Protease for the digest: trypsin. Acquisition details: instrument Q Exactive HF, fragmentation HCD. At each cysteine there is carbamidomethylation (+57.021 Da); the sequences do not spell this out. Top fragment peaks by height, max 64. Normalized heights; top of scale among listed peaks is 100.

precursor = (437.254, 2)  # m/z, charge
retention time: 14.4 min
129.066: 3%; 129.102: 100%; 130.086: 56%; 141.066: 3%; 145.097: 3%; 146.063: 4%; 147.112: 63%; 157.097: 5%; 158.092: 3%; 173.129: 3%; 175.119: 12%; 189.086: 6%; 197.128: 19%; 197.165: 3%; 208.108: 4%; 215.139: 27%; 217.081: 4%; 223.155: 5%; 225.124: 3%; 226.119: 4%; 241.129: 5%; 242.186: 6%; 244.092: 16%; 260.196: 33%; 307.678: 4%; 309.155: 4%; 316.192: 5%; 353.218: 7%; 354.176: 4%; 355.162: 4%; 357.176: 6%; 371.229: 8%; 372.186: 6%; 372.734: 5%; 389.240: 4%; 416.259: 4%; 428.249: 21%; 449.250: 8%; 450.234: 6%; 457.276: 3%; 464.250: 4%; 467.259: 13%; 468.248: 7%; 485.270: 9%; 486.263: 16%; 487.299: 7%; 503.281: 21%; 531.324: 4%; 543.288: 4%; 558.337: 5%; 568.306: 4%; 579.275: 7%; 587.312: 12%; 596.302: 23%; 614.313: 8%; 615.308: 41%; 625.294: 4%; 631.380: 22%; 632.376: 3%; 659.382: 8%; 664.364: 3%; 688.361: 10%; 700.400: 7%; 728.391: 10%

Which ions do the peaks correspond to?
mz,ion
129.10,y1-H2O
130.09,y1-NH3
147.11,y1
215.14,a2
225.12,b2-H2O
242.19,y2-H2O
244.09,internal NE
260.20,y2
307.68,y5-NH3^2
316.19,y5^2
353.22,b3-H2O
354.18,internal KNE-H2O
357.18,internal NEI
371.23,b3
372.19,internal KNE
372.73,y6^2
389.24,y3
428.25,prec-H2O^2
457.28,a4
467.26,b4-H2O
468.25,b4-NH3
485.27,b4
503.28,y4
596.30,b5-H2O
614.31,b5
631.38,y5

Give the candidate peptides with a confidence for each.
ELKNEIK
Confidence: 0.99
Looks chimeric with: SETAAAAVR, 2+, precursor 438.23. Ions: y1 175.12, b2 217.08, y4 416.26, y5 487.30, y6 558.34, y7 659.38